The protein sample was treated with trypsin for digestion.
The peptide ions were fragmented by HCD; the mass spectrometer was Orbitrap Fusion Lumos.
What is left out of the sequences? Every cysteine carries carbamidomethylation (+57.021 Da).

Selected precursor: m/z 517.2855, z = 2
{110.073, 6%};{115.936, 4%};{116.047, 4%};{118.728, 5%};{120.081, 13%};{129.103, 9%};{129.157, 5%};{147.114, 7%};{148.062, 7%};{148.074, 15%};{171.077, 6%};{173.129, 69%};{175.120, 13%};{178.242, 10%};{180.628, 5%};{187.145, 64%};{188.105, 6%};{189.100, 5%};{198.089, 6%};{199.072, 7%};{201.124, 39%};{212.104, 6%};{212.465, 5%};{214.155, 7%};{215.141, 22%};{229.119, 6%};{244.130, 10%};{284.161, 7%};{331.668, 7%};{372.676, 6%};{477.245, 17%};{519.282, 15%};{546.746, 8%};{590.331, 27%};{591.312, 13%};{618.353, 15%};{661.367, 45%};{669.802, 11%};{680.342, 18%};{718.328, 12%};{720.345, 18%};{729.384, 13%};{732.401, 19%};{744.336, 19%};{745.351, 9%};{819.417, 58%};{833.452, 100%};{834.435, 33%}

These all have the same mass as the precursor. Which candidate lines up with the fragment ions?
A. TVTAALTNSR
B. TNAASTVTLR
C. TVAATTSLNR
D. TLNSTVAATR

TVTAALTNSR, listed as A.

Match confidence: near certain
Identified fragments: 173.129: a2 | 175.120: y1 | 187.145: int(LT-CO) | 201.124: b2 | 215.141: int(LT) | 244.130: int(TAA) | 284.161: b3-H2O | 477.245: y4 | 590.331: y5 | 661.367: y6 | 732.401: y7 | 833.452: y8